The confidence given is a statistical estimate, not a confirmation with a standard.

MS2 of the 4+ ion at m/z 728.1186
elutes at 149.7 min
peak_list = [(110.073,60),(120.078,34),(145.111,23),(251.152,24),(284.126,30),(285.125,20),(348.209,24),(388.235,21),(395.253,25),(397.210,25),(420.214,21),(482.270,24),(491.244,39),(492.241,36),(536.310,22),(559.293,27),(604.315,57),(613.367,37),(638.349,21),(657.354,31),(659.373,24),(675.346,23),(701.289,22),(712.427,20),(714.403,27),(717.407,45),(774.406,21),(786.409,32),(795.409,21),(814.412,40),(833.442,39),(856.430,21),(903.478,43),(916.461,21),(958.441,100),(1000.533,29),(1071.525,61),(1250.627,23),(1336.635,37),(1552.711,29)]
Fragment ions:
491.244,y4
604.315,y5 +I
717.407,y6 +L
903.478,y8 +AD
1000.533,y9 +P
395.253,b2 +(itraq4)-LH
657.354,b4 +FD
958.441,b7 +EGD
1071.525,b8 +I
1336.635,b10 +HQ
814.412,y7-H2O
1552.711,b12-H2O
251.152,internal-IH
284.126,internal-PAD
397.210,internal-PADL
110.073,imm(H)
120.078,imm(F)
145.111,whole tag
Top hit: (itraq4)-LHFDEGDIHQFSLPEPADLIAMNR, probability 0.90
Theoretical neutral mass: 2908.4300 Da | Error: +5.3 ppm | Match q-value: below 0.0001 | Observed mass: 2908.445 Da

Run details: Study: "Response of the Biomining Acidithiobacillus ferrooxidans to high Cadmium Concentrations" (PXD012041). The biological material was derived from Acidithiobacillus ferrooxidans ATCC 53993. Experimental condition: strain: ATCC 53993; material: cells; itraq mix: control (114), adapted to 100 mM CdSO4 (115), 60 min shock in 75 mM CdSO4 (116). Peptides were generated by digestion with trypsin. The experiment used TripleTOF 5600 as its mass spectrometer.